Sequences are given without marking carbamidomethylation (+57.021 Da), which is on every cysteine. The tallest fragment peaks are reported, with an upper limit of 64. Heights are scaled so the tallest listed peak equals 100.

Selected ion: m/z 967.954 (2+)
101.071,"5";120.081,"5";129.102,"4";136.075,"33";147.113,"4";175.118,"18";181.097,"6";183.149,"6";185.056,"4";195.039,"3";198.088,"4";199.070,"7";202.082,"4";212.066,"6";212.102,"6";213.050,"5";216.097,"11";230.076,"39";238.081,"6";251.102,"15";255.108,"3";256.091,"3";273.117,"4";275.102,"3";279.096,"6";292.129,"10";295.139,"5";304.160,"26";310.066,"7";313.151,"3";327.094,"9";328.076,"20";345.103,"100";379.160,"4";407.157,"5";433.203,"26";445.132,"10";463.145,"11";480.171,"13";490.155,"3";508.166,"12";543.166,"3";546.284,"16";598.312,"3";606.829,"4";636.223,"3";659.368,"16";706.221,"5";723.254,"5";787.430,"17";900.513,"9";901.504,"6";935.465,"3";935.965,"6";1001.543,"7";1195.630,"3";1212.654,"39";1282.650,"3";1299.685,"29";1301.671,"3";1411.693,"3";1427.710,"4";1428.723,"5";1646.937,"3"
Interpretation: DNDYQSPNTLQLLEER [99%]
Mods: none | Monoisotopic mass: 1933.9017 Da | Explained intensity: 80% | Measured neutral mass: 1933.893 Da | Residues the ladder does not order: D1-N2, P7-T9
Assignments: b(3) = 345.10 | b(2) = 230.08 | y(10) = 1212.65 | imm Y = 136.08 | y(11) = 1299.69 | y(2) = 304.16 | y(3) = 433.20 | b(3)-NH3 = 328.08 | y(1) = 175.12 | y(6) = 787.43 | y(4) = 546.28 | y(5) = 659.37 | int DY-CO = 251.10 | a(4) = 480.17 | b(4) = 508.17 | int QS = 216.10 | int YQ = 292.13 | y(7) = 900.51 | b(3)-H2O = 327.09 | int DY = 279.10 | b(2)-H2O = 212.07 | int PN = 212.10 | imm Q = 101.07 | b(6) = 723.25 | int QSP-H2O = 295.14 | int DYQ = 407.16 | b(2)-NH3 = 213.05 | b(6)-NH3 = 706.22 | y(10)^2+ = 606.83 | a(2) = 202.08 | int YQS = 379.16 | int QS-H2O = 198.09 | y(10)-NH3 = 1195.63 | y(10)-NH3^2+ = 598.31 | int QSP = 313.15 | y(11)-NH3 = 1282.65 | b(5) = 636.22 | b(4)-H2O = 490.16

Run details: The enzyme used for digestion was trypsin. Mass spectrometer: Q Exactive. Fragmentation method: HCD.